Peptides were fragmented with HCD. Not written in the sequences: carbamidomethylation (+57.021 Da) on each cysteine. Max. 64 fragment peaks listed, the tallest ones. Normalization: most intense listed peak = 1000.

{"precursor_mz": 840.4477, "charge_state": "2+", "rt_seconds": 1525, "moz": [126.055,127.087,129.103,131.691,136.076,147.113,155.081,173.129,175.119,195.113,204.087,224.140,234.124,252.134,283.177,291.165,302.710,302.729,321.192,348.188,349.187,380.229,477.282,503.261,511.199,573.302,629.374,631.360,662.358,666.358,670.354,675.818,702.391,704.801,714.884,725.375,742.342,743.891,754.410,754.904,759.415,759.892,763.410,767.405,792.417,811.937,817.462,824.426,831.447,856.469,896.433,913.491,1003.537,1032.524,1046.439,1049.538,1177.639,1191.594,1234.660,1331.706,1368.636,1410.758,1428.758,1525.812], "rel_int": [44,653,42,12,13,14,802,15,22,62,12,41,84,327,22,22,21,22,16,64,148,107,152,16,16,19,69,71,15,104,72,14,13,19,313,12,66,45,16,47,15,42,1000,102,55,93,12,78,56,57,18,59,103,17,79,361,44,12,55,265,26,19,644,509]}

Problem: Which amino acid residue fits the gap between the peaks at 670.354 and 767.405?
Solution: Between the peaks lies a gap of 97.051, matching proline (P), for which the residue mass is 97.053.

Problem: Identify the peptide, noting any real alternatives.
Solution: GPPPPGKPQGPPPQGGSK [secure, 99%]

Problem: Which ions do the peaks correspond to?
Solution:
* 127.087 = a2
* 129.103 = y1-H2O
* 147.113 = y1
* 155.081 = b2
* 195.113 = int. PP
* 224.140 = a3
* 234.124 = b3-H2O
* 252.134 = b3
* 283.177 = int. PGK
* 291.165 = y3
* 321.192 = a4
* 348.188 = y4
* 349.187 = b4
* 380.229 = int. PPGK
* 477.282 = int. PPPGK
* 503.261 = b6
* 573.302 = y6
* 631.360 = b7
* 666.358 = y14++
* 670.354 = y7
* 714.884 = y15++
* 754.410 = y16-H2O++
* 754.904 = y16-NH3++
* 763.410 = y16++
* 767.405 = y8
* 811.937 = y17++
* 824.426 = y9
* 831.447 = parent-H2O++
* 856.469 = b9
* 913.491 = b10
* 1049.538 = y11
* 1177.639 = y12
* 1234.660 = y13
* 1331.706 = y14
* 1410.758 = y15-H2O
* 1428.758 = y15
* 1525.812 = y16

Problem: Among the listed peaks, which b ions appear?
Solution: b2, b3, b4, b6, b7, b9 and b10.